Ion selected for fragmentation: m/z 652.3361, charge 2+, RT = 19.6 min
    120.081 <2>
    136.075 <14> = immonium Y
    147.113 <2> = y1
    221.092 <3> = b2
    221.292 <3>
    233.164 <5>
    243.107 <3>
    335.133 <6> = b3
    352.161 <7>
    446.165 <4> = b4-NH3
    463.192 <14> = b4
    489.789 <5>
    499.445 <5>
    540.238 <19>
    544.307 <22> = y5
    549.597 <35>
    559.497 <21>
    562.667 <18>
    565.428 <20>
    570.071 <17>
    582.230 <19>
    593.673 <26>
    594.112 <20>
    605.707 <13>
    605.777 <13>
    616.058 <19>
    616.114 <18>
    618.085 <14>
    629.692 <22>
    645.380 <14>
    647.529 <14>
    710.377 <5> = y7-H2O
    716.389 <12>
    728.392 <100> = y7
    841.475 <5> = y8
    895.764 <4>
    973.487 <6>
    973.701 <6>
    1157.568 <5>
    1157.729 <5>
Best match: YGNQIPSPSNVK, 99%
Calculated mass: 1302.6568 Da
Bond coverage: 6 of 11
Observed mass: 1302.658 Da

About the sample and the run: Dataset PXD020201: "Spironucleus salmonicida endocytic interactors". Species sampled: Spironucleus salmonicida. Sample conditions: extract: native anti-HA co-immunoprecipitation eluate. The proteins underwent trypsin digestion. Analysis was carried out on Orbitrap Fusion Lumos.